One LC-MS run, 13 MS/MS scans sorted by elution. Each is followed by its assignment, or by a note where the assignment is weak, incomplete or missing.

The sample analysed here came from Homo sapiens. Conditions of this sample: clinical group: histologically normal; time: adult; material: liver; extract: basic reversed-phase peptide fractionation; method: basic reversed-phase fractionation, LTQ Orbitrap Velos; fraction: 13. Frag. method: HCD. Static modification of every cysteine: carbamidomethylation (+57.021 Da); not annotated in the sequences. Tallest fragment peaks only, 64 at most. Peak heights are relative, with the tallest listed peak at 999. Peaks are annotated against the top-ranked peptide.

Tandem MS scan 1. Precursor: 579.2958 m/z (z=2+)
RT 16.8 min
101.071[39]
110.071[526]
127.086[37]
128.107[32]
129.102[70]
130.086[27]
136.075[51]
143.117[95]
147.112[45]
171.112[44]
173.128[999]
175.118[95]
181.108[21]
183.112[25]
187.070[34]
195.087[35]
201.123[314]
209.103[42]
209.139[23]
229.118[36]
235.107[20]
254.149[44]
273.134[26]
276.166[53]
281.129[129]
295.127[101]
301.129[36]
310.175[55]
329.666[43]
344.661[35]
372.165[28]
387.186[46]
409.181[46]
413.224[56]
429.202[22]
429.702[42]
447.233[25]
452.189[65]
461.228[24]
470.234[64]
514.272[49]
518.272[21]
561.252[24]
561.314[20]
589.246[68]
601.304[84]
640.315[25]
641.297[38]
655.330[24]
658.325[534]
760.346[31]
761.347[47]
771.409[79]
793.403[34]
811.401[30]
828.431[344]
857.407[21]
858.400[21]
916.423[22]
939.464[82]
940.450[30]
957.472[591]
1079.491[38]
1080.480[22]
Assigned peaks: 110.07 (imm(H)); 143.12 (internal GI-CO); 171.11 (internal GI); 173.13 (a2); 175.12 (y1); 183.11 (b2-H2O); 187.07 (internal EG); 201.12 (b2); 229.12 (internal VE); 276.17 (y2); 329.67 (y6(2+)); 387.19 (b4); 413.22 (y3); 470.23 (y9-H2O(2+)); 514.27 (y4); 601.30 (y5); 640.32 (y6-H2O); 641.30 (y6-NH3); 658.33 (y6); 771.41 (y7); 811.40 (y8-NH3); 828.43 (y8); 939.46 (y9-H2O); 940.45 (y9-NH3); 957.47 (y9)
Matches:
#1 TVEGIGSTHTR 0.99
Modified residues: none
Bond coverage: 9 of 10
Protein: Aldehyde oxidase (AOX1, Q06278)
Residues: 88-98
Organism: Homo sapiens
Observed mass: 1156.577 Da

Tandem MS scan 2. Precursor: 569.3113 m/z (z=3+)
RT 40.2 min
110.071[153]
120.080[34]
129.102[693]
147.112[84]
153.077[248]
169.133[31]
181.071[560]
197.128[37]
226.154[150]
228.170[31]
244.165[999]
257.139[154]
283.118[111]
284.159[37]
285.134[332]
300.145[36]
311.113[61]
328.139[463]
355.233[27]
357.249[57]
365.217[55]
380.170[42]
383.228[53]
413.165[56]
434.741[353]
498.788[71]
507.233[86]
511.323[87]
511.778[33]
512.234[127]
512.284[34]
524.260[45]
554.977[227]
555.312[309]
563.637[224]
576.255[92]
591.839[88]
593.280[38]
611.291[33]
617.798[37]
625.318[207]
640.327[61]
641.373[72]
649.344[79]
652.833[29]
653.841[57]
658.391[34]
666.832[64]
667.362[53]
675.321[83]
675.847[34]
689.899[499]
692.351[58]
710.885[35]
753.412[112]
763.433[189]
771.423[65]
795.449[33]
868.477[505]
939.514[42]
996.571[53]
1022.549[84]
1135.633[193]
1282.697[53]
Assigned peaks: 110.07 (imm(H)); 120.08 (imm(F)); 129.10 (y1-H2O); 147.11 (y1); 153.08 (a1); 169.13 (internal PV-CO); 181.07 (b1); 197.13 (internal PV); 226.15 (y2-H2O); 228.17 (internal VK); 244.17 (y2); 284.16 (internal PVS); 300.15 (a2); 328.14 (b2); 357.25 (y3); 383.23 (internal PVSV); 413.17 (internal PGEE); 434.74 (y8(2+)); 498.79 (y9(2+)); 511.32 (internal PVSVK); 512.23 (internal PGEEV); 524.26 (b4); 563.64 (precursor-NH3(3+)); 591.84 (y11(2+)); 593.28 (b5-H2O); 611.29 (b5); 625.32 (internal PGEEVI); 641.37 (y12(2+)); 666.83 (b12-NH3(2+)); 689.90 (y13(2+)); 692.35 (b6-H2O); 753.41 (y7-H2O); 763.43 (y14(2+)); 771.42 (y7); 868.48 (y8); 996.57 (y9)
Matches:
#1 (carb)-HFPVSVKPGEEVIPK 0.99
Modified residues: carbamylation on the N-terminus
Bond coverage: 11 of 14
Observed mass: 1704.912 Da

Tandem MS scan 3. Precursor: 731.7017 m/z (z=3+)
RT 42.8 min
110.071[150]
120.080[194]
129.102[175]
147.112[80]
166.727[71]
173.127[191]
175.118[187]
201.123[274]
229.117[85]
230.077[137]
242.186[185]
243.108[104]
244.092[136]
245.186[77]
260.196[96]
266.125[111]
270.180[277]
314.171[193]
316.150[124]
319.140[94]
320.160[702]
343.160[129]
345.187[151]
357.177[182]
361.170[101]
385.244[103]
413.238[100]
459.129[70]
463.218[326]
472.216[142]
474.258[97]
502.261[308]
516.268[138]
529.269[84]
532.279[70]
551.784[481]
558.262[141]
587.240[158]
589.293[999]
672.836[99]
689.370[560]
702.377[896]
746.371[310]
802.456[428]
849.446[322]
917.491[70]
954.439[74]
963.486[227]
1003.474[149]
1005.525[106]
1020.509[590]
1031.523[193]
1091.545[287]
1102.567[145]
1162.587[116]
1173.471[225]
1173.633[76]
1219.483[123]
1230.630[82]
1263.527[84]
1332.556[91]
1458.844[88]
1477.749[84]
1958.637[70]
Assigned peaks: 110.07 (imm(H)); 120.08 (imm(F)); 173.13 (internal IS-CO); 175.12 (y1); 201.12 (internal IS); 229.12 (internal IN(deam)); 230.08 (internal N(deam)N); 243.11 (internal AGN); 266.13 (b3); 319.14 (internal GNF); 343.16 (internal IN(deam)N); 345.19 (b7(2+)); 502.26 (y4); 516.27 (b10(2+)); 551.78 (b11(2+)); 589.29 (y5); 672.84 (b14(2+)); 689.37 (b7); 702.38 (y6); 746.37 (b15(2+)); 802.46 (b8); 849.45 (y7); 917.49 (b9); 963.49 (y8); 1003.47 (y9-NH3); 1020.51 (y9); 1031.52 (b10); 1091.55 (y10); 1102.57 (b11); 1162.59 (y11); 1230.63 (b13)
Matches:
#1 AGHPNIVIN(deam)NAAGNFISPTER 0.90
#2 AGHPNIVINN(deam)AAGNFISPTER 0.10
The fragments leave the site open.
Modified residues: deamidation on N9
Bond coverage: 13 of 20
Protein: 2,4-dienoyl-CoA reductase [(3E)-enoyl-CoA-producing], mitochondrial (DECR1, Q16698)
Residues: 135-155
Organism: Homo sapiens
Observed mass: 2192.083 Da

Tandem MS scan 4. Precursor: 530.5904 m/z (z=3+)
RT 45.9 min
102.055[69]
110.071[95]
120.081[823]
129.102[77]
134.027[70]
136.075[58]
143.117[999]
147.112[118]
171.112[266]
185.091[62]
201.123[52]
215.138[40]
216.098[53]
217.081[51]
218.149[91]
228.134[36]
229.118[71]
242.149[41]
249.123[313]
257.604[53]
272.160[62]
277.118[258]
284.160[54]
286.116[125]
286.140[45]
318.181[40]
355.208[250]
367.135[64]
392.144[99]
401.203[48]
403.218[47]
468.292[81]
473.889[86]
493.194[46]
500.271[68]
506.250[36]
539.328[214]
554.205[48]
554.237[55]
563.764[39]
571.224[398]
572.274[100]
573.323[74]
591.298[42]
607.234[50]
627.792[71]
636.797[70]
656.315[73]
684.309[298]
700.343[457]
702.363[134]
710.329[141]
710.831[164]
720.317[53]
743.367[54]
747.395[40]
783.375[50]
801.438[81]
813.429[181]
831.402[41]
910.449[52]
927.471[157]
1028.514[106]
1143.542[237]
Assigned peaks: 102.06 (imm(E)); 110.07 (imm(H)); 120.08 (imm(F)); 129.10 (y1-H2O); 143.12 (a2); 147.11 (y1); 171.11 (b2); 201.12 (y2-NH3); 217.08 (internal DT); 218.15 (y2); 229.12 (internal N(deam)L); 249.12 (internal FE-CO); 277.12 (internal FE); 318.18 (b3); 355.21 (y3); 392.14 (internal FED); 468.29 (y4); 473.89 (y12(3+)); 493.19 (internal FEDT); 506.25 (y9-NH3(2+)); 539.33 (y5); 563.76 (y10-NH3(2+)); 572.27 (y10(2+)); 627.79 (y11-H2O(2+)); 636.80 (y11(2+)); 710.33 (y12(2+)); 710.83 (y12(2+) M+1); 910.45 (y8-NH3); 927.47 (y8); 1028.51 (y9); 1143.54 (y10)
Matches:
#1 GLFEDTN(deam)LCAIHAK 0.99
Modified residues: deamidation on N7
Bond coverage: 10 of 13
Observed mass: 1588.749 Da

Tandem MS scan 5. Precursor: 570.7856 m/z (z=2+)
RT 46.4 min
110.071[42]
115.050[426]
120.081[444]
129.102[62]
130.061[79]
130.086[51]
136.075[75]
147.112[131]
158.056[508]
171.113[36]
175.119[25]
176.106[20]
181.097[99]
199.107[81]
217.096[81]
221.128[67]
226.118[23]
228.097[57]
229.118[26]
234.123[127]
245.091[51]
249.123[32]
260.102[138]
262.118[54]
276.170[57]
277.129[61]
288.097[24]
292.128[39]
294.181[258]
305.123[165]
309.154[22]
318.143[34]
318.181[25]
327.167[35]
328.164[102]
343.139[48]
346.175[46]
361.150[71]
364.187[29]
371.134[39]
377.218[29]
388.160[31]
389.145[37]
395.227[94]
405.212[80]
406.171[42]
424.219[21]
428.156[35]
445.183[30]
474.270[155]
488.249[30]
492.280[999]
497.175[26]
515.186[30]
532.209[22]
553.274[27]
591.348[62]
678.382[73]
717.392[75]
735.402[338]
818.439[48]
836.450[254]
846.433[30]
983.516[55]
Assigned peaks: 120.08 (imm(F)); 129.10 (y1-H2O); 130.06 (a1); 130.09 (y1-NH3); 147.11 (y1); 158.06 (b1); 171.11 (internal PT-CO); 181.10 (internal PT-H2O); 199.11 (internal PT); 221.13 (internal FT-CO); 249.12 (internal FT); 276.17 (y2-H2O); 277.13 (a2); 288.10 (b2-NH3); 294.18 (y2); 305.12 (b2); 328.16 (internal PTF-H2O); 346.18 (internal PTF); 377.22 (y3-H2O); 388.16 (b3-H2O); 389.15 (b3-NH3); 395.23 (y3); 406.17 (b3); 445.18 (b4-H2O); 474.27 (y4-H2O); 492.28 (y4); 532.21 (b5-H2O); 591.35 (y5); 678.38 (y6); 717.39 (y7-H2O); 735.40 (y7); 818.44 (y8-H2O); 836.45 (y8); 983.52 (y9)
Matches:
#1 (carb)-NFTGSVPTFK 0.99
Modified residues: carbamylation on the N-terminus
Bond coverage: 9 of 9
Protein: Delta-1-pyrroline-5-carboxylate dehydrogenase, mitochondrial (ALDH4A1, P30038)
Residues: 283-292
Organism: Homo sapiens
Observed mass: 1139.557 Da

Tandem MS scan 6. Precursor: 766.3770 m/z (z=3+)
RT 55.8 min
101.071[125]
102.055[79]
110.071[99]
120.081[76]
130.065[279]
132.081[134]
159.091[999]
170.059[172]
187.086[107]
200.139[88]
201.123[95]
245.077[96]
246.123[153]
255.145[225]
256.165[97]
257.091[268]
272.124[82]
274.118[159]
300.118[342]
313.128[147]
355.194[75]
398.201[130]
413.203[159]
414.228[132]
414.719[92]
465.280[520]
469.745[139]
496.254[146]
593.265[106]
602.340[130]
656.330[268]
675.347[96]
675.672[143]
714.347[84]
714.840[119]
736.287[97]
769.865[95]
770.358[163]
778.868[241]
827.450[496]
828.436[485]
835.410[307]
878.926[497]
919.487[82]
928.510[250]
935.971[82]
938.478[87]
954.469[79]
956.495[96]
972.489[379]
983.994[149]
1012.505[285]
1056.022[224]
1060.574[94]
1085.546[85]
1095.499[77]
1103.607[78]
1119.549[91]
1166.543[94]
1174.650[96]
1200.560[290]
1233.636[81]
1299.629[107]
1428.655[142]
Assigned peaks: 101.07 (imm(Q)); 102.06 (imm(E)); 110.07 (imm(H)); 159.09 (imm(W)); 201.12 (internal LS); 245.08 (internal DE); 246.12 (a2); 255.15 (y2); 274.12 (b2); 313.13 (b3-H2O); 355.19 (internal SGPL); 414.23 (y7(2+)); 465.28 (y4); 602.34 (y5); 656.33 (y17(3+)); 714.84 (y12(2+)); 769.87 (y13-H2O(2+)); 770.36 (y13-NH3(2+)); 778.87 (y13(2+)); 827.45 (y7); 835.41 (y14(2+)); 878.93 (y15(2+)); 956.50 (y8); 983.99 (y17(2+)); 1012.51 (y18(2+)); 1056.02 (y19(2+)); 1200.56 (y10); 1299.63 (y11)
Matches:
#1 WSGPLSLQEVDEQ(deam)PQHPLHV 0.75
#2 WSGPLSLQEVDEQPQ(deam)HPLHV 0.25
The fragments leave the site open.
Protein: Phosphatidylethanolamine-binding protein 1 (PEBP1, P30086)
Residues: 8-27
Organism: Homo sapiens
Observed mass: 2296.109 Da

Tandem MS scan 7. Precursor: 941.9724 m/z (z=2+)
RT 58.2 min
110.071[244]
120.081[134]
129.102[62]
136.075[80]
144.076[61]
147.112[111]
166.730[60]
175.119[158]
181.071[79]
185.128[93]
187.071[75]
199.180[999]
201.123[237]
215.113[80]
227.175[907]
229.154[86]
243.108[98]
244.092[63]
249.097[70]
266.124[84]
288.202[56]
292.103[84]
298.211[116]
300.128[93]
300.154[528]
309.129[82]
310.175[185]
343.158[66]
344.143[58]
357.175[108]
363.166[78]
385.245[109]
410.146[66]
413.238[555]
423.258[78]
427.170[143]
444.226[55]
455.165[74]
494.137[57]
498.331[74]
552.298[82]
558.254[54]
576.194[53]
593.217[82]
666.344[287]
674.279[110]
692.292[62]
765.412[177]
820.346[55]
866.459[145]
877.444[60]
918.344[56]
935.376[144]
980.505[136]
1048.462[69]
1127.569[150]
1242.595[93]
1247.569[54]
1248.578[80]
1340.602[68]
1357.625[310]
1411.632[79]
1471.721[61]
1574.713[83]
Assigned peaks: 120.08 (imm(F)); 129.10 (y1-H2O); 136.08 (imm(Y)); 147.11 (y1); 185.13 (internal LA); 187.07 (internal AD); 199.18 (a2); 201.12 (internal TV); 227.18 (b2); 244.09 (internal NE); 298.21 (b3); 300.15 (internal LAD); 310.18 (y2); 343.16 (internal VNE); 344.14 (internal DIN(deam)); 357.18 (internal NEI); 363.17 (internal FNT); 385.25 (a4); 413.24 (b4); 423.26 (y3); 552.30 (y4); 666.34 (y5); 765.41 (y6); 866.46 (y7); 980.51 (y8); 1127.57 (y9); 1242.60 (y10); 1340.60 (y11-NH3); 1357.63 (y11)
Matches:
#1 LLADIN(deam)DFNTVNEIYK 0.99
Modified residues: deamidation on N6
Bond coverage: 14 of 15
Protein: 2-iminobutanoate/2-iminopropanoate deaminase (RIDA, P52758)
Residues: 82-97
Organism: Homo sapiens
Observed mass: 1881.930 Da

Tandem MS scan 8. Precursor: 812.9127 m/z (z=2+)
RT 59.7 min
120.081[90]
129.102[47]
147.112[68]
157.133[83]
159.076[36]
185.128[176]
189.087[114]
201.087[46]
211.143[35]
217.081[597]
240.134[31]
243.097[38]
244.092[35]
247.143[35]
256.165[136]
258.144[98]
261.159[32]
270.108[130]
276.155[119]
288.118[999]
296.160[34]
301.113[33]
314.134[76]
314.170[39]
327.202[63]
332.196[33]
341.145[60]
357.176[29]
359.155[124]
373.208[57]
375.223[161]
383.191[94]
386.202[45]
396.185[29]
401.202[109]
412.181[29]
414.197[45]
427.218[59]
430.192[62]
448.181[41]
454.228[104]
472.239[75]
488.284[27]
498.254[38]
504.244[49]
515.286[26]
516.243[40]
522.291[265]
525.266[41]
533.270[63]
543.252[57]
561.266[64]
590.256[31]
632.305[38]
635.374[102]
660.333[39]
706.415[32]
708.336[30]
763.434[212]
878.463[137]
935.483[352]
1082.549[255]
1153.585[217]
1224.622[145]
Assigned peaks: 120.08 (imm(F)); 129.10 (y1-H2O); 147.11 (y1); 157.13 (internal AL-CO); 185.13 (internal AL); 189.09 (a2); 201.09 (internal EA); 217.08 (b2); 244.09 (internal N(deam)GA); 247.14 (internal FV); 256.17 (internal ALA); 258.14 (y2-H2O); 261.16 (internal LF); 270.11 (b3-H2O); 276.16 (y2); 288.12 (b3); 296.16 (internal EAL-H2O); 301.11 (internal GN(deam)GA); 314.17 (internal EAL); 327.20 (internal ALAA); 332.20 (internal ALF); 357.18 (internal N(deam)GAL); 373.21 (a4); 375.22 (y3); 383.19 (b4-H2O); 401.20 (b4); 454.23 (b5-H2O); 472.24 (b5); 522.29 (y4); 525.27 (b6-H2O); 533.27 (y10-NH3(2+)); 635.37 (y5); 706.42 (y6); 763.43 (y7); 878.46 (y8); 935.48 (y9); 1082.55 (y10); 1153.59 (y11); 1224.62 (y12)
Matches:
#1 SEALAAFGN(deam)GALFVEK 0.99
Modified residues: deamidation on N9
Bond coverage: 14 of 15
Protein: Pyruvate carboxylase, mitochondrial (PC, P11498)
Residues: 222-237
Organism: Homo sapiens
Observed mass: 1623.811 Da

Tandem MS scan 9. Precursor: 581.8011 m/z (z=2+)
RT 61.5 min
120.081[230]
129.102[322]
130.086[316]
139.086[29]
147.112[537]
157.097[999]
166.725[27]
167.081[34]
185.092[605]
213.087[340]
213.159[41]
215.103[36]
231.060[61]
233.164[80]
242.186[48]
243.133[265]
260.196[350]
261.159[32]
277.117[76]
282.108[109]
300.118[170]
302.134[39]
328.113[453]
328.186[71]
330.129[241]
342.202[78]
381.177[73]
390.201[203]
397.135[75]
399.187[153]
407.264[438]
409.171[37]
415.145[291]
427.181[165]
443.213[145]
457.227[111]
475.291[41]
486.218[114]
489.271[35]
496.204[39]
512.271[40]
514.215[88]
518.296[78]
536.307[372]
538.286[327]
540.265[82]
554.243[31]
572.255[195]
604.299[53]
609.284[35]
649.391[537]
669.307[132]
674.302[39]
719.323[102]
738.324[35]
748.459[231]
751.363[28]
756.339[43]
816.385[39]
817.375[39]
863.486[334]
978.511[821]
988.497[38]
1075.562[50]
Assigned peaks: 120.08 (imm(F)); 129.10 (y1-H2O); 130.09 (y1-NH3); 147.11 (y1); 157.10 (a2); 167.08 (b2-H2O); 185.09 (b2); 213.09 (internal PD); 213.16 (internal VL); 215.10 (internal DV); 231.06 (internal DD); 233.16 (internal FL-CO); 242.19 (y2-H2O); 243.13 (internal LE); 260.20 (y2); 261.16 (internal FL); 277.12 (internal EF); 282.11 (b3-H2O); 300.12 (b3); 328.11 (internal PDD); 328.19 (internal DVL); 330.13 (internal DDV); 342.20 (internal VLE); 390.20 (internal LEF); 397.14 (b4-H2O); 407.26 (y3); 415.15 (b4); 427.18 (internal PDDV); 443.21 (internal DDVL); 457.23 (internal DVLE); 486.22 (a5); 489.27 (internal VLEF); 496.20 (b5-H2O); 514.22 (b5); 518.30 (y4-H2O); 536.31 (y4); 538.29 (y9(2+)); 540.27 (internal PDDVL); 609.28 (b6-H2O); 649.39 (y5); 669.31 (internal PDDVLE); 738.32 (b7-H2O); 748.46 (y6); 756.34 (b7); 863.49 (y7); 978.51 (y8); 1075.56 (y9)
Matches:
#1 SPDDVLEFLK 0.99
Modified residues: none
Bond coverage: 9 of 9
Protein: Fructose-1,6-bisphosphatase 1 (FBP1, P09467)
Residues: 321-330
Organism: Homo sapiens
Observed mass: 1161.588 Da

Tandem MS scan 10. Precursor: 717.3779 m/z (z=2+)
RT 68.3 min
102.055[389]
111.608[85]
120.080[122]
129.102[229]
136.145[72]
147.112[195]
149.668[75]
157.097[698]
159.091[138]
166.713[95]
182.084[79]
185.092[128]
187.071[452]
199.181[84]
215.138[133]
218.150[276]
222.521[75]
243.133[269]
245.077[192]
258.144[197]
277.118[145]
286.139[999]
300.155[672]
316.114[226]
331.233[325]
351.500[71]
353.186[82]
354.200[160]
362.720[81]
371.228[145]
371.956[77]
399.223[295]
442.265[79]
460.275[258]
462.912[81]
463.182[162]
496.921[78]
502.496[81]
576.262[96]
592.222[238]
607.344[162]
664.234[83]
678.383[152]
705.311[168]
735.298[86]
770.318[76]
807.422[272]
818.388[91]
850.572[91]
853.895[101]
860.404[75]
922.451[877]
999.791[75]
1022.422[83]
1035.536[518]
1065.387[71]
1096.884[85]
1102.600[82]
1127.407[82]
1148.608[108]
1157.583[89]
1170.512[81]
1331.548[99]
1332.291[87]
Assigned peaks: 102.06 (imm(E)); 120.08 (imm(F)); 129.10 (a2); 147.11 (y1); 157.10 (b2); 187.07 (internal GE); 215.14 (internal EL-CO); 218.15 (y2); 243.13 (internal EL); 245.08 (internal DE); 258.14 (a3); 277.12 (internal FE); 286.14 (b3); 300.16 (internal GEL); 316.11 (internal DEA); 331.23 (y3); 371.23 (a4); 399.22 (b4); 442.27 (y4-H2O); 460.28 (y4); 463.18 (internal DEAF); 607.34 (y5); 678.38 (y6); 807.42 (y7); 922.45 (y8); 1035.54 (y9); 1148.61 (y10)
Matches:
#1 VGELLDEAFELAK 0.99
Modified residues: none
Bond coverage: 11 of 12
Protein: L-serine dehydratase/L-threonine deaminase (SDS, P20132)
Residues: 109-121
Organism: Homo sapiens
Observed mass: 1432.741 Da

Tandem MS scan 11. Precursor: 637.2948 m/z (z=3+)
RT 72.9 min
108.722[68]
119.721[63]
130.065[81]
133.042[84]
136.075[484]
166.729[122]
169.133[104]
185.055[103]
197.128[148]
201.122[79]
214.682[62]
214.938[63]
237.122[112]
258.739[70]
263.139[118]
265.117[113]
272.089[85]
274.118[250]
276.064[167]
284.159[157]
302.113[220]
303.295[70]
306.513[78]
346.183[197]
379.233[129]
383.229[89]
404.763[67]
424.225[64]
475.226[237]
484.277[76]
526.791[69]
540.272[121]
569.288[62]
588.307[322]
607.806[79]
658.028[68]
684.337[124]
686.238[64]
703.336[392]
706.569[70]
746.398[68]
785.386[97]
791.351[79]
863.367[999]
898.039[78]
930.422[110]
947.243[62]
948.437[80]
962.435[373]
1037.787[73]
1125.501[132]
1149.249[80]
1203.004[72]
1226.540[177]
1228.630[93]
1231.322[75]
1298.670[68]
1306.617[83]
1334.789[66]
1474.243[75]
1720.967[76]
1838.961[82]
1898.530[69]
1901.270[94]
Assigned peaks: 133.04 (imm(C(cam))); 136.08 (imm(Y)); 169.13 (internal PV-CO); 197.13 (internal PV); 201.12 (internal VT); 237.12 (internal TY-CO); 263.14 (internal YV); 265.12 (internal TY); 274.12 (a2); 276.06 (internal CD); 284.16 (internal SPV); 302.11 (b2); 346.18 (y3); 383.23 (internal SPVV); 475.23 (y4); 588.31 (y5); 684.34 (b6); 703.34 (y6); 785.39 (b7); 863.37 (y7); 948.44 (b8); 962.44 (y8); 1125.50 (y9); 1226.54 (y10)
Matches:
#1 DWSPVVTYVCDLEGNR 0.99
Modified residues: only the fixed ones
Bond coverage: 9 of 15
Protein: Nicotinamide N-methyltransferase (NNMT, P40261)
Residues: 106-121
Organism: Homo sapiens
Observed mass: 1908.863 Da

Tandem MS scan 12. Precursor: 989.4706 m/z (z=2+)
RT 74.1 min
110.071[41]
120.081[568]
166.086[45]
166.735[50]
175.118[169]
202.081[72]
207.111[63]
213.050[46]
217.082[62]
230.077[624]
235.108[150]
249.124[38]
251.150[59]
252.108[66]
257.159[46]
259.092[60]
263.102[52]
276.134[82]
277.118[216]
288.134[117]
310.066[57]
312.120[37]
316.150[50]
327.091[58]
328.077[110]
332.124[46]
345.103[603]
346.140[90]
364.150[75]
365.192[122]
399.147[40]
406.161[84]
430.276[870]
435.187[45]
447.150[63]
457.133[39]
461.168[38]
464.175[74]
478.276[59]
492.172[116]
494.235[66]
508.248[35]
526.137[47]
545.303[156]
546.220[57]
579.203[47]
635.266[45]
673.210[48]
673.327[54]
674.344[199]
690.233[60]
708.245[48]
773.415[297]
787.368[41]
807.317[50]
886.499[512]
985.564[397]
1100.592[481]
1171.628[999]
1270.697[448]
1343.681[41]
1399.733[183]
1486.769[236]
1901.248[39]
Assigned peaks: 120.08 (imm(F)); 175.12 (y1); 202.08 (a2); 207.11 (internal FS-CO); 213.05 (b2-NH3); 217.08 (internal SE); 230.08 (b2); 235.11 (internal FS); 257.16 (y2-NH3); 263.10 (internal DF); 316.15 (internal SEV); 327.09 (b3-H2O); 328.08 (b3-NH3); 345.10 (b3); 346.14 (internal FSE-H2O); 364.15 (internal FSE); 430.28 (y4); 464.18 (a4); 492.17 (b4); 545.30 (y5); 579.20 (b5); 674.34 (y6); 690.23 (b6-H2O); 708.25 (b6); 773.42 (y7); 807.32 (b7); 886.50 (y8); 985.56 (y9); 1100.59 (y10); 1171.63 (y11); 1270.70 (y12); 1399.73 (y13); 1486.77 (y14)
Matches:
#1 NDDFSEVADVLVEDGVVR 0.99
Modified residues: none
Bond coverage: 14 of 17
Protein: Dihydropyrimidinase (DPYS, Q14117)
Residues: 16-33
Organism: Homo sapiens
Observed mass: 1976.927 Da

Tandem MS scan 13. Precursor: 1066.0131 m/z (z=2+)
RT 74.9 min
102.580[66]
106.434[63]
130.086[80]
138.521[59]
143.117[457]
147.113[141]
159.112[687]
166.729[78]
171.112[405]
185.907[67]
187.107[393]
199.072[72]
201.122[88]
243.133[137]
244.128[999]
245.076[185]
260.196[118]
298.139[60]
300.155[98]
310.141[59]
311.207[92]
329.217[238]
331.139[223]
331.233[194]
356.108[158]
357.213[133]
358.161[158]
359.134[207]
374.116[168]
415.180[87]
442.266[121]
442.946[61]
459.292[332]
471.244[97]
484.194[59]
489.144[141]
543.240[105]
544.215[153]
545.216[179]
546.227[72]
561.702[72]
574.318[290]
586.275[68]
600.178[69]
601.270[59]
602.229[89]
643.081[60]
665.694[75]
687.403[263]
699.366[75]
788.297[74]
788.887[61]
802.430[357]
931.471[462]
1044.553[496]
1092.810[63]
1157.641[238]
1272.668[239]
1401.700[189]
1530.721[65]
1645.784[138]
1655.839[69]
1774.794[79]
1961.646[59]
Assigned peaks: 130.09 (y1-NH3); 143.12 (internal GL-CO); 147.11 (y1); 159.11 (a2); 171.11 (internal GL); 187.11 (b2); 243.13 (internal LE); 244.13 (b3); 245.08 (internal ED); 260.20 (y2); 300.16 (internal GLE); 329.22 (a4); 331.23 (y3); 356.11 (internal EDE-H2O); 357.21 (b4); 358.16 (internal LED); 374.12 (internal EDE); 415.18 (internal GLED); 442.27 (y4-NH3); 459.29 (y4); 471.24 (internal EDLL); 489.14 (internal DEED); 574.32 (y5); 687.40 (y6); 802.43 (y7); 931.47 (y8); 1044.55 (y9); 1157.64 (y10); 1272.67 (y11); 1401.70 (y12); 1645.78 (y14)
Matches:
#1 SVGLEDEEDLLEDLDQALK 0.99
Modified residues: none
Bond coverage: 16 of 18
Protein: Cystathionine gamma-lyase (CTH, P32929)
Residues: 377-395
Organism: Homo sapiens
Observed mass: 2130.012 Da